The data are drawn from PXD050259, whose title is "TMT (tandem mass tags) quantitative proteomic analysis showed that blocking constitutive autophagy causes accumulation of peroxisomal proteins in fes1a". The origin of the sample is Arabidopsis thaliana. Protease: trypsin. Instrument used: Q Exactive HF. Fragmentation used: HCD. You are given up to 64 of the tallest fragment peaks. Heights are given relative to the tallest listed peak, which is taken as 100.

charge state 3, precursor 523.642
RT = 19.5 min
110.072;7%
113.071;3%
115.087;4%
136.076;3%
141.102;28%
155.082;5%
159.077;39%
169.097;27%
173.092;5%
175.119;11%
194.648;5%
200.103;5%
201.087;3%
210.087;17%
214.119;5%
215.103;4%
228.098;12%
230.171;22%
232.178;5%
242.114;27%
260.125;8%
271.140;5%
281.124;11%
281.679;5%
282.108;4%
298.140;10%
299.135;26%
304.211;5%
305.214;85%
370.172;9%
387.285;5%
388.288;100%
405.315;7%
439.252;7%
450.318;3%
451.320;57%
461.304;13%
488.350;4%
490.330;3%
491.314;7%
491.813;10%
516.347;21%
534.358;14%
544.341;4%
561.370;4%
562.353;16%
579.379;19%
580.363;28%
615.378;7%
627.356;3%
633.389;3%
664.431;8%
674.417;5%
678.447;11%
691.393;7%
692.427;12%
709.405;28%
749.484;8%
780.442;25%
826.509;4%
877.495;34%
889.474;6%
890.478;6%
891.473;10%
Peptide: SATK[TMTpro]PAEEK[TMTpro]
Confidence: very high, 99%
Formula: C56[13C]14H119N13[15N]4O22
Calculated monoisotopic mass: 1567.9067 Da
Share of listed intensity explained: 44%
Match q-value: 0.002
Observed mass: 1567.904 Da
Stretches of unproven order: S1-A2
Identified fragments: {"451.320": "y1+", "580.363": "y2+", "709.405": "y3+", "780.442": "y4+", "877.495": "y5+", "439.252": "y5++", "159.077": "b2+", "260.125": "b3+", "692.427": "b4+", "562.353": "y2-H2O+", "281.679": "y2-H2O++", "691.393": "y3-H2O+", "242.114": "b3-H2O+", "674.417": "b4-H2O+", "664.431": "a4+", "298.140": "int. PAE", "305.214": "tag ion"}